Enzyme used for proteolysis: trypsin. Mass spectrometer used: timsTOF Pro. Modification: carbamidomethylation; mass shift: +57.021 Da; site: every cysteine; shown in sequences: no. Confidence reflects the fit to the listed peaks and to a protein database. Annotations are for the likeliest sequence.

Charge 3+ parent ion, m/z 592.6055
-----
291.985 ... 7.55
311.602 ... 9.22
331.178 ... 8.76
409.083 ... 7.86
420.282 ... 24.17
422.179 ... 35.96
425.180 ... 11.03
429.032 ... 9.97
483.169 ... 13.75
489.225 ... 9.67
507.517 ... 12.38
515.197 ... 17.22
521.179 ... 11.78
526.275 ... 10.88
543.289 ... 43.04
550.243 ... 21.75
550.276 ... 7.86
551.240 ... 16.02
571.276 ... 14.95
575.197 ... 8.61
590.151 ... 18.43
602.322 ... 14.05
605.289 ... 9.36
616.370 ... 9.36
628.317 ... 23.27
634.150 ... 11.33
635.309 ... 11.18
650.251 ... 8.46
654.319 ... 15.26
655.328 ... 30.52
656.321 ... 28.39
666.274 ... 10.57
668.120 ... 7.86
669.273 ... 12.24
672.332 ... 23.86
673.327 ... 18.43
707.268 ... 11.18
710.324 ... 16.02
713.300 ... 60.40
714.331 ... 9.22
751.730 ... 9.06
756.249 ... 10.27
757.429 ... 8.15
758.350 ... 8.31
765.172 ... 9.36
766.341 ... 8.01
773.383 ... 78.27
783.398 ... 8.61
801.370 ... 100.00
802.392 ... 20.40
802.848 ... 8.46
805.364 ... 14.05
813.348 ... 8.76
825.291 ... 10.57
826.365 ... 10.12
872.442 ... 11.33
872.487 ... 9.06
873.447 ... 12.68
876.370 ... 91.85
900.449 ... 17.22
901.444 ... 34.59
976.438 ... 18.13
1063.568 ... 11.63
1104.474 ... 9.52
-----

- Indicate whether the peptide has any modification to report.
  Negative.

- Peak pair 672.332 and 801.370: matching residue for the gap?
  Difference 129.038, in line with glutamate (E) (residue mass 129.043).

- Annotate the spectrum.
  422.179 y3 | 543.289 a5 | 550.243 y4 | 571.276 b5 | 654.319 b6-H2O | 672.332 b6 | 713.300 y5 | 801.370 b7 | 872.442 a8 | 873.447 a8 iso1 | 876.370 y6 | 900.449 b8 | 1104.474 y8

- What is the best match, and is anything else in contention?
    RDEGITEVYYQCSR [0.99]

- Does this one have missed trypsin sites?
  Yes, 1; the enzyme did not cut after R1.

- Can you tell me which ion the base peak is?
  At m/z 801.370 the ion is b7, which denotes the first 7 residues (RDEGITE), charge 1+.

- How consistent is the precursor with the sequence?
  The theoretical value, m/z 592.6054, yields a relative error of +0.1 ppm.